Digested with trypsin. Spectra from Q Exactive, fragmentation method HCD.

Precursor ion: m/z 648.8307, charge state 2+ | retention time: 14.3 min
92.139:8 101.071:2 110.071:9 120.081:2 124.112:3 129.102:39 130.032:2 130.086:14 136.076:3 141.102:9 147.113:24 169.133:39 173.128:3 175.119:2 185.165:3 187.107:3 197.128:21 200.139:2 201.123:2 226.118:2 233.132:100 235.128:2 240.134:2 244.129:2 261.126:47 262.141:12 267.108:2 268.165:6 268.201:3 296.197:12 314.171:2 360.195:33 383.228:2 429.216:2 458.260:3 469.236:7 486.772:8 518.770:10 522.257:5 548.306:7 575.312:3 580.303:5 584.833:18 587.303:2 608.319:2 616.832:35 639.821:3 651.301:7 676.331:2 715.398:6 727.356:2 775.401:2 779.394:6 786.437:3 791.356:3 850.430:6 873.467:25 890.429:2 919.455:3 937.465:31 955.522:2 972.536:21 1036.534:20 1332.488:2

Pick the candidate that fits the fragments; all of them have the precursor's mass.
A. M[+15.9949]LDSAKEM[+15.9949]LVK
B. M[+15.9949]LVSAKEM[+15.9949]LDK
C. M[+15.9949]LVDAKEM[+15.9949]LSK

Result: B, M[+15.9949]LVSAKEM[+15.9949]LDK. Matches (b and y ions) = 6 for A, 14 for B and 8 for C.

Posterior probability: 99%
Peak assignments:
mz,ion
233.13,a2+
261.13,b2+
129.10,y1-H2O+
616.83,prec-CH4SO++
360.20,b3+
937.47,y8+
873.47,y8-CH4SO+
147.11,y1+
197.13,b2-CH4SO+
972.54,y9-CH4SO+
1036.53,y9+
130.09,y1-NH3+
296.20,b3-CH4SO+
262.14,y2+
518.77,y9++
486.77,y9-CH4SO++
469.24,y8++
651.30,y5+
779.39,y6+
715.40,y6-CH4SO+
850.43,y7+
522.26,y4+
639.82,prec-H2O++
458.26,y4-CH4SO+
575.31,y10++
786.44,y7-CH4SO+
187.11,int VS
919.46,y8-H2O+
200.14,int AK
587.30,y5-CH4SO+
383.23,b4-CH4SO+
429.22,b4-H2O+
775.40,b7+
244.13,y2-H2O+